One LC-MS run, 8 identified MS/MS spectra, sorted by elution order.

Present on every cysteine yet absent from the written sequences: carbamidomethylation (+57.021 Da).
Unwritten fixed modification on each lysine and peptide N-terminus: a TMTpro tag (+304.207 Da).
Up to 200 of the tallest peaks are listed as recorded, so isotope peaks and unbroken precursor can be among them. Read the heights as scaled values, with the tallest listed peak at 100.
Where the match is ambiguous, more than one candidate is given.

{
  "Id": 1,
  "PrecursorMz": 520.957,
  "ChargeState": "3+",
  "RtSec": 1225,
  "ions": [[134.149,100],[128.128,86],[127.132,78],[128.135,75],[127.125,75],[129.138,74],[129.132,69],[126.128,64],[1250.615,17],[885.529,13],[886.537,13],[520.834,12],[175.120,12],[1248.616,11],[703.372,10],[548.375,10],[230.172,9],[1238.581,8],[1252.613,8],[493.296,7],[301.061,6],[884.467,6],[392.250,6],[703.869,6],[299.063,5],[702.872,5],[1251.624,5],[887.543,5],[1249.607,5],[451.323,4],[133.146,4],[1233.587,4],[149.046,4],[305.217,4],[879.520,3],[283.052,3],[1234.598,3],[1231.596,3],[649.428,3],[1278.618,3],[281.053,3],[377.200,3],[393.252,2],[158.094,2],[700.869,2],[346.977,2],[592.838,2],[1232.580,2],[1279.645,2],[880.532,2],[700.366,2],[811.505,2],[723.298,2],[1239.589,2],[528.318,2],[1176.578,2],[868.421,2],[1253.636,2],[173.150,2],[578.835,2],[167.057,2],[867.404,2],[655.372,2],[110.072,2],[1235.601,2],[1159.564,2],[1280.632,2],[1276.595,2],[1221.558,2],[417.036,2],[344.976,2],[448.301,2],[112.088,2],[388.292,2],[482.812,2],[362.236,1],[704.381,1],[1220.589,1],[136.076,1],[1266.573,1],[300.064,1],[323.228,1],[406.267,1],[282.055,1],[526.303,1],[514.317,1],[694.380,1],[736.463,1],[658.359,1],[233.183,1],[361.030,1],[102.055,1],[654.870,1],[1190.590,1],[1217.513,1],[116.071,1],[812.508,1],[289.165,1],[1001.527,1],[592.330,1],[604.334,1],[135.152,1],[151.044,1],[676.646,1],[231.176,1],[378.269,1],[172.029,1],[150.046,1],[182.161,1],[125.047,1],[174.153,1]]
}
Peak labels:
ion	m/z
y(1) +R	175.120
y(3) +MA	377.200
y(6) +GCE	723.298
b(1) +T	406.267
b(3)^2+ +KG	448.301
b(4)^2+ +C	528.318
b(5)^2+ +E	592.838
b(6)^2+ +M	658.359
y(1)-NH3	158.094
a(1)	378.269
imm. E	102.055
imm. R-NH3	112.088
whole tag	305.217
reporter	126.128
reporter	127.125
reporter	127.132
reporter	128.128
reporter	128.135
reporter	129.132
reporter	129.138
reporter	133.146
reporter	134.149
reporter	135.152
Sequence: TKGCEMAR - 0.90
Formula: C52[13C]14H115N15[15N]4O19S2
Bonds covered: 7 of 7
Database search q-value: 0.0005
Taxon: Mus musculus
Order taken from the database: none

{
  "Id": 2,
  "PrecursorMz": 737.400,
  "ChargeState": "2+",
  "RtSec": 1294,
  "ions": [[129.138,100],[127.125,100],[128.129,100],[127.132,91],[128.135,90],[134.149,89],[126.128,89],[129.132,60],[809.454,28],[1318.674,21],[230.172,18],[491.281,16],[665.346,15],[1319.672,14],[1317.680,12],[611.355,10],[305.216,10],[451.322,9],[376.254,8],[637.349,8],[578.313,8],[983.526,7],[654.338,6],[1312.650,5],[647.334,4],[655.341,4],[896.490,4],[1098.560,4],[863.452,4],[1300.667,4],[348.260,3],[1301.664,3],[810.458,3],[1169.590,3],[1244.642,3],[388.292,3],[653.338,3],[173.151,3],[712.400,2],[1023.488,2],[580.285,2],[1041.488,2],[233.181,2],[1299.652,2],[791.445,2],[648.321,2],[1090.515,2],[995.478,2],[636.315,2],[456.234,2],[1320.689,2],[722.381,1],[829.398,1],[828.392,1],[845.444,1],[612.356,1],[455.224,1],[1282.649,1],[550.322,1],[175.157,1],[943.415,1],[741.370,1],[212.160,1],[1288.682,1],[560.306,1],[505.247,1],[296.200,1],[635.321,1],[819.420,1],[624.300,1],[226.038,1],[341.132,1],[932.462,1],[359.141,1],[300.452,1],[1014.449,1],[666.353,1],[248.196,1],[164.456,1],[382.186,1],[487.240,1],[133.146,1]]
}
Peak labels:
ion	m/z
y(1) +K	451.322
y(2) +C	611.355
y(3) +T	712.400
y(4) +P	809.454
y(5) +S	896.490
y(6) +S	983.526
y(7) +D	1098.560
b(1) +A	376.254
b(2) +D	491.281
b(3) +S	578.313
b(4) +S	665.346
b(6) +PT	863.452
b(7) +C	1023.488
y(4)-H2O	791.445
b(3)-H2O	560.306
b(4)-H2O	647.334
b(6)-H2O	845.444
a(1)	348.260
a(3)	550.322
a(4)	637.349
a(7)	995.478
internal PTC-H2O	341.132
internal PTC	359.141
whole tag	305.216
reporter	126.128
reporter	127.125
reporter	127.132
reporter	128.129
reporter	128.135
reporter	129.132
reporter	129.138
reporter	133.146
reporter	134.149
y(2) isotope	612.356
b(4) isotope	666.353
y(4) isotope	810.458
Sequence: ADSSPTCK - 0.99
Formula: C49[13C]14H106N12[15N]4O21S
Bonds covered: 7 of 7
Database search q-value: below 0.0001
Taxon: Mus musculus
Order taken from the database: none

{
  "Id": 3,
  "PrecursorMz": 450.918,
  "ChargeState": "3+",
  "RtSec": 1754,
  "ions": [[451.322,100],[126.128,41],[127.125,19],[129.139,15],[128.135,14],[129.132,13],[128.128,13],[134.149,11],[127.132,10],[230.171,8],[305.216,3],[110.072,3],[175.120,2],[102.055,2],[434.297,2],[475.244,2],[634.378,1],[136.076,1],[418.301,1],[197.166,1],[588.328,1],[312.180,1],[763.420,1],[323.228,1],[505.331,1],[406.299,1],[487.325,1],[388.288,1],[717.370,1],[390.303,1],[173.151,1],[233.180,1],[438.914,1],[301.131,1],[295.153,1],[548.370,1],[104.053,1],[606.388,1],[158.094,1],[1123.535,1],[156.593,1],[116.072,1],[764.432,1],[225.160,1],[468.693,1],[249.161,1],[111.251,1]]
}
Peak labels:
ion	m/z
y(1) +R	175.120
y(2) +H	312.180
y(2)^2+	156.593
y(3) +Y	475.244
y(4) +L	588.328
y(5) +E	717.370
b(1) +L	418.301
b(2) +S	505.331
b(3) +E	634.378
b(4) +E	763.420
y(1)-NH3	158.094
y(2)-NH3	295.153
b(2)-H2O	487.325
a(1)	390.303
a(3)	606.388
internal YH	301.131
imm. E	102.055
imm. H	110.072
imm. Y	136.076
whole tag	305.216
reporter	126.128
reporter	127.125
reporter	127.132
reporter	128.128
reporter	128.135
reporter	129.132
reporter	129.139
reporter	134.149
Sequence: LSEELYHR - 0.99
Formula: C54[13C]7H96N14[15N]2O18
Bonds covered: 7 of 7
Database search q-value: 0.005
Order taken from the database: none

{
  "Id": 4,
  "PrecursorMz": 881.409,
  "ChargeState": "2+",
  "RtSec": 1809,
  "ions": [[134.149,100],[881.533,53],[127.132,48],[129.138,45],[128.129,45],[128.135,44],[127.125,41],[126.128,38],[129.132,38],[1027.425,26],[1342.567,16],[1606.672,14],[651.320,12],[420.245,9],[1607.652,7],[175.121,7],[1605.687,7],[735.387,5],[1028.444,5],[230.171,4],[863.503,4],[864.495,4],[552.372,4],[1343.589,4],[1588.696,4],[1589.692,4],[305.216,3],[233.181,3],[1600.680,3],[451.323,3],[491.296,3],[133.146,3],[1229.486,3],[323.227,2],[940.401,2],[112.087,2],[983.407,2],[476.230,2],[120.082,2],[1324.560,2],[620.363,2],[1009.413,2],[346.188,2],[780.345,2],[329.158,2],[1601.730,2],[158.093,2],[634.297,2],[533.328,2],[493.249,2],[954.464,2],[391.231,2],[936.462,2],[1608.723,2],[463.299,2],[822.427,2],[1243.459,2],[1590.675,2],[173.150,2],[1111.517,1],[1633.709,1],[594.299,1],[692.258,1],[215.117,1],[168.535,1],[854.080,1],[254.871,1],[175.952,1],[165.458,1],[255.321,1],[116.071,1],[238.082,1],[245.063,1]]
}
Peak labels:
ion	m/z
y(1) +R	175.121
y(4) +GGG	346.188
y(5) +F	493.249
y(6) +T	594.299
y(7) +G	651.320
y(9) +CE	940.401
y(10) +S	1027.425
y(12) +SD	1229.486
y(13) +L	1342.567
b(1) +D	420.245
b(2) +L	533.328
b(3) +S	620.363
b(4) +D	735.387
b(5) +S	822.427
y(1)-NH3	158.093
y(2)-NH3	215.117
y(4)-NH3	329.158
y(5)-NH3	476.230
y(7)-NH3	634.297
y(10)-H2O	1009.413
y(13)-H2O	1324.560
imm. R-NH3	112.087
imm. F	120.082
whole tag	305.216
reporter	126.128
reporter	127.125
reporter	127.132
reporter	128.129
reporter	128.135
reporter	129.132
reporter	129.138
reporter	133.146
reporter	134.149
Sequence: DLSDSCEGTFGGGR - 0.99
Formula: C65[13C]7H113N19[15N]2O28S
Bonds covered: 10 of 13
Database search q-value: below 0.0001
Taxon: Mus musculus
Order taken from the database: C6-E7

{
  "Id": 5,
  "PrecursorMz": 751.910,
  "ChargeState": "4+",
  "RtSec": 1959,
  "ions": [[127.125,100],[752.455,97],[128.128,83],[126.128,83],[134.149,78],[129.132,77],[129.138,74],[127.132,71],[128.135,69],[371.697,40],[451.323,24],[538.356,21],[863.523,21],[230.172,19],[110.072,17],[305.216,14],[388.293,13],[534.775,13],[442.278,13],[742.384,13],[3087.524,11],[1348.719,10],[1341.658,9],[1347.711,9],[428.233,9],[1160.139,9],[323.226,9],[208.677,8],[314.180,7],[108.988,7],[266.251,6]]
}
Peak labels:
ion	m/z
y(1) +K	451.323
y(5)	863.523
b(1) +H	442.278
b(3)^2+ +QG	314.180
b(4) +D	742.384
b(4)^2+	371.697
b(5)^2+ +L	428.233
b(8)-H2O^2+	534.775
imm. H	110.072
whole tag	305.216
reporter	126.128
reporter	127.125
reporter	127.132
reporter	128.128
reporter	128.135
reporter	129.132
reporter	129.138
reporter	134.149
Sequence: HQGDLSSGYMDDVKPESVK - 0.90
Formula: C112[13C]21H213N27[15N]6O42S
Bonds covered: 6 of 18
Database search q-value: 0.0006
Taxon: Mus musculus
Order taken from the database: Q2-G3, S6-K14, P15-V18

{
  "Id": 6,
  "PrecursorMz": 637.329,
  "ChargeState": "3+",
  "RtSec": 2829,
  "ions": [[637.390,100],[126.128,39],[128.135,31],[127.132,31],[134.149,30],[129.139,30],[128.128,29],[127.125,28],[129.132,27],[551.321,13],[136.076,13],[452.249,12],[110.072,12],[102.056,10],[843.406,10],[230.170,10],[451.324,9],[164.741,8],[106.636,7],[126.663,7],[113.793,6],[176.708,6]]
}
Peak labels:
ion	m/z
y(1) +K	451.324
b(1) +M(ox)	452.249
b(2) +V	551.321
imm. Y	136.076
reporter	126.128
reporter	127.125
reporter	127.132
reporter	128.128
reporter	128.135
reporter	129.132
reporter	129.139
reporter	134.149
Sequence: M(ox)VCYDDGLGAGK - 0.90
Formula: C69[13C]14H134N16[15N]4O26S2
Bonds covered: 3 of 11
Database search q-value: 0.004
Taxon: Mus musculus
Order taken from the database: C3-G11

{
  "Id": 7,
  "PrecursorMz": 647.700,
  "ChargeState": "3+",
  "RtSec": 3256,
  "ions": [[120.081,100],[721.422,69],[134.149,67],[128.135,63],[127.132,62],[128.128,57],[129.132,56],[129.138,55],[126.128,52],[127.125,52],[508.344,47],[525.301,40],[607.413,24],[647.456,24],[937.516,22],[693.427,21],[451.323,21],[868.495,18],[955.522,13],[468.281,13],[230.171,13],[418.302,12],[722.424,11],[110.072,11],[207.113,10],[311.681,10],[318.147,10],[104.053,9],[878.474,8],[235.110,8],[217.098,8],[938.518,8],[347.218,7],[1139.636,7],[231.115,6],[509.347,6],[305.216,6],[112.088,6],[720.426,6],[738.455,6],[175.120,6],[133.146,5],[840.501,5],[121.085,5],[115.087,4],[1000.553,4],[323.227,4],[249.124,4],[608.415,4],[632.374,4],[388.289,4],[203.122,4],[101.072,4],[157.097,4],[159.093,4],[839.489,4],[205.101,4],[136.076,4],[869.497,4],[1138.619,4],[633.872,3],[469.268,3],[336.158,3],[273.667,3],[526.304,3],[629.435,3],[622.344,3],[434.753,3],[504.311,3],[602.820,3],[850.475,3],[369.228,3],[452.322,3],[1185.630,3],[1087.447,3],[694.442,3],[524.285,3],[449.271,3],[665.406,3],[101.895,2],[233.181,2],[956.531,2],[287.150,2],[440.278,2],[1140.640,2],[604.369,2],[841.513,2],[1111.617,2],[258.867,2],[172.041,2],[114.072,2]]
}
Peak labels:
ion	m/z
y(1) +K	451.323
y(2) +G	508.344
y(3) +V	607.413
y(4) +M	738.455
b(1) +Y	468.281
b(2) +G	525.301
b(4) +PV	721.422
b(5) +F	868.495
b(6) +S	955.522
b(5)-H2O	850.475
b(6)-H2O	937.516
b(8)-H2O	1185.630
a(4)	693.427
a(5)	840.501
internal VG	157.097
internal FS-CO	207.113
internal FS-H2O	217.098
internal FT-H2O	231.115
internal FS	235.110
internal FT	249.124
internal SFT-H2O	318.147
internal SFT	336.158
imm. M	104.053
imm. F	120.081
imm. Y	136.076
whole tag	305.216
reporter	126.128
reporter	127.125
reporter	127.132
reporter	128.128
reporter	128.135
reporter	129.132
reporter	129.138
reporter	133.146
reporter	134.149
imm. F isotope	121.085
y(1) isotope	452.322
y(2) isotope	509.347
b(2) isotope	526.304
y(3) isotope	608.415
b(4) isotope	722.424
b(5) isotope	869.497
b(6)-H2O isotope	938.518
b(6) isotope	956.531
Sequence: YGPVFSFTMVGK - 0.99
Formula: C80[13C]14H143N15[15N]4O22S
Bonds covered: 9 of 11
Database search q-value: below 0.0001
Taxon: Mus musculus
Order taken from the database: P3-V4, F7-T8

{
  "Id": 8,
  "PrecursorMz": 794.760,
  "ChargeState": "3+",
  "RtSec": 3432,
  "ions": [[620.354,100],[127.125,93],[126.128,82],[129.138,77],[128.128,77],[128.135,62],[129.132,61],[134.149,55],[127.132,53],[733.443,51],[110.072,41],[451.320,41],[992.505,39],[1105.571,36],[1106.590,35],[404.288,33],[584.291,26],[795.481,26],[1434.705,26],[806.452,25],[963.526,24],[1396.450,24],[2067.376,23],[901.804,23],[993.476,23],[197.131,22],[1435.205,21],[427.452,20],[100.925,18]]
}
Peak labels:
ion	m/z
y(8)	992.505
y(9) +L	1105.571
b(1) +V	404.288
b(3) +SE	620.354
b(4) +I	733.443
b(6) +TE	963.526
imm. H	110.072
reporter	126.128
reporter	127.125
reporter	127.132
reporter	128.128
reporter	128.135
reporter	129.132
reporter	129.138
reporter	134.149
Sequence: VSEITENTVLGEFHLFSR - 0.90
Formula: C101[13C]7H169N25[15N]2O33
Bonds covered: 6 of 17
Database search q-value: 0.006
Taxon: Mus musculus
Order taken from the database: S2-E3, T5-E6, N7-V9, G11-R18

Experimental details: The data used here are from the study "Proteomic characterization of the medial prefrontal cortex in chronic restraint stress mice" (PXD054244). Material from Mus musculus was analysed. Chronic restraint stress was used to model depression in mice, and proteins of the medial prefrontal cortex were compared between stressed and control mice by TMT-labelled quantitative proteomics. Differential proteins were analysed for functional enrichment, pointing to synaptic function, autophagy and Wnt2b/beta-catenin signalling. Conditions of this sample: material: medial prefrontal cortex. The proteins underwent trypsin digestion. The measurements were made on Orbitrap Fusion Lumos.